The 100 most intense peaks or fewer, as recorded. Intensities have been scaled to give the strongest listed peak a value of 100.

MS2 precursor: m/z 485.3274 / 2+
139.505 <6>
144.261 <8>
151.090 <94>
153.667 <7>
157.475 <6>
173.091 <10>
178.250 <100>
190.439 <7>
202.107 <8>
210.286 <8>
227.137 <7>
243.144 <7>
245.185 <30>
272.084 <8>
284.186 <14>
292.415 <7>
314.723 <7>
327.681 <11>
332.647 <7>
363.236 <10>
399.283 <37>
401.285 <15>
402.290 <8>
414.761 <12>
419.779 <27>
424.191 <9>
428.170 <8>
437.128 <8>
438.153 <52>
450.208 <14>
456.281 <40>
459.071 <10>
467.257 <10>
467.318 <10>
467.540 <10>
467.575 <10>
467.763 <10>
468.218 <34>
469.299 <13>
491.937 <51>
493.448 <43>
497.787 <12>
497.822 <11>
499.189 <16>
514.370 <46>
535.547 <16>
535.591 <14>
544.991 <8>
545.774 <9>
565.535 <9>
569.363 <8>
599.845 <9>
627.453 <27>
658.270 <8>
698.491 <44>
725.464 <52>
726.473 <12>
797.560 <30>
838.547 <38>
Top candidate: TAVALLRLL, probability 0.99
Mods: none
Formula: C45H84N12O11
Calculated mass: 968.6383 Da
Error: +2.1 ppm
Bond coverage: 7 of 8
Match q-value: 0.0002
Protein match: Malectin (MLEC, Q14165)
Location: 10-18
Protein's organism: Homo sapiens
Measured neutral mass: 968.640 Da
Identified fragments: 173.091 (b2); 245.185 (y2); 363.236 (b7^2+); 399.283 (y7^2+); 401.285 (y3); 402.290 (y3 isotope); 419.779 (b8^2+); 456.281 (b5); 514.370 (y4); 569.363 (b6); 627.453 (y5); 698.491 (y6); 725.464 (b7); 726.473 (b7 isotope); 797.560 (y7); 838.547 (b8)

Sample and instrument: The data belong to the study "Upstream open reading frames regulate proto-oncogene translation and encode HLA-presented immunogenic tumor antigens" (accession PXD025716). Sample: Homo sapiens. Conditions of this sample: material: CD34-enriched hematopoietic progenitor cells from mobilized blood; clinical group: benign (no hematological malignancy); extract: HLA class I peptides (W6/32 immunoaffinity); method: nano-LC-MS/MS, Orbitrap Fusion Lumos, CID, positive. Keep in mind that nobody digested this sample with a protease before measuring it. The method of fragmentation was CID.